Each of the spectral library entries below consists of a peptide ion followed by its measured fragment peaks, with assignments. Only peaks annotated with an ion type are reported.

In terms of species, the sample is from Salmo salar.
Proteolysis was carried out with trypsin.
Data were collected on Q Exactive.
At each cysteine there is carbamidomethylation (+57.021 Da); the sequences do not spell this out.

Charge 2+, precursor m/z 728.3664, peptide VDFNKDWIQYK
215.102 <376> (b2),
302.114 <307> (internal DW),
310.176 <1000> (y2),
362.172 <125> (b3),
415.197 <217> (internal DWI),
420.222 <465> (y3-18),
421.208 <615> (y3-17),
438.231 <342> (y3),
505.240 <215> (internal DFNK),
547.784 <173> (y8^2+),
551.319 <314> (y4),
612.805 <68> (y9-17^2+),
621.317 <240> (y9^2+),
678.832 <163> (y10^2+),
719.328 <287> (b6),
737.395 <488> (y5),
834.425 <60> (y6-18),
852.426 <673> (y6),
888.381 <64> (b7-17),
905.413 <244> (b7),
980.527 <316> (y7),
1094.556 <178> (y8),
1095.560 <228> (y8 isotope),
1241.641 <56> (y9)
Estimated confidence: 99%